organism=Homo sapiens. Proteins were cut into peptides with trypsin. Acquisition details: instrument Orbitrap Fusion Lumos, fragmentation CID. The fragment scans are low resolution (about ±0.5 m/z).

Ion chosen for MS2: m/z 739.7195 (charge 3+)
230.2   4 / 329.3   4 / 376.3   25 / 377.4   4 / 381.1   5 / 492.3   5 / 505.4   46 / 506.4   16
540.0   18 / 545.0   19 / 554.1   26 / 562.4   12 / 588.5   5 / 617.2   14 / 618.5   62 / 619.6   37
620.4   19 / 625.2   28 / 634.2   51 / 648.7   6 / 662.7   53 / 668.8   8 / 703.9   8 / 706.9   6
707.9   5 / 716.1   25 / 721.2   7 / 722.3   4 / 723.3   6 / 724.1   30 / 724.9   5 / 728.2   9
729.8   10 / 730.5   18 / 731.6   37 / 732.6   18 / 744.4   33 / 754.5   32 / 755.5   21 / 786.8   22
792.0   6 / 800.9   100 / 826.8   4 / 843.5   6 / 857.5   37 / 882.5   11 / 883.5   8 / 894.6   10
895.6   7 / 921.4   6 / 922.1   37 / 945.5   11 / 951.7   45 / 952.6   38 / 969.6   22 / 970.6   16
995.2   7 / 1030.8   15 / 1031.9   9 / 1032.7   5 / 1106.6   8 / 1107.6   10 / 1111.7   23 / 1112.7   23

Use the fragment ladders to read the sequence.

With m/z 739.7195 and charge 3+, the precursor has a neutral mass of 2216.137 Da.

From a start of water plus a proton (19.018), the y ions read from the C-terminal end:
y1 376.3: +357.3 = K(+229.16)
y2 505.4: +129.1 = E
y3 618.5: +113.1 = L/I
y4 731.6: +113.1 = L/I
y5 894.6: +163.0 = Y
y6 951.7: +57.1 = G
y7 1111.7: +160.0 = C(+57.02)
Delta mass, final y ion to intact peptide (MH+): 1105.4 = unidentified residues

With a proton (1.007) as the starting point, the b ladder from the N-terminus reads:
b1 329.3: +328.3 = V with the terminal +229.16
b2 492.3: +163.0 = Y
b4 754.5: +262.2 = tentatively D + F, or D + M(+15.99), or M + M, or V + Y, order unknown
b5 882.5: +128.0 = Q
b6 969.6: +87.1 = S
b7 1106.6: +137.0 = H

Sequence with mass gaps: (+229.16)-VY[gap 262.2]QSHC(+57.02)GYLLEK(+229.16). I and L are not distinguished.

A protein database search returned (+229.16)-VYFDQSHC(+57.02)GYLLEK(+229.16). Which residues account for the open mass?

The gap of 262.2 is FD, calculated 262.095.
Whole peptide: calculated 2216.134 Da, measured 2216.137.

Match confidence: 0.99
Fragment matches: 329.3 [b1], 376.3 [y1], 377.4 [y1+i], 492.3 [b2], 505.4 [y2], 506.4 [y2+i], 545.0 [b7-H2O²⁺], 554.1 [b7²⁺], 618.5 [y3], 625.2 [y8²⁺ or b8-H2O²⁺], 634.2 [b8²⁺], 662.7 [b9²⁺], 668.8 [y9²⁺], 731.6 [y4], 754.5 [b4], 800.9 [b11²⁺], 882.5 [b5], 883.5 [b5+i], 894.6 [y5], 895.6 [y5+i], 921.4 [b13²⁺], 951.7 [y6], 969.6 [b6], 970.6 [b6+i], 1106.6 [b7], 1111.7 [y7]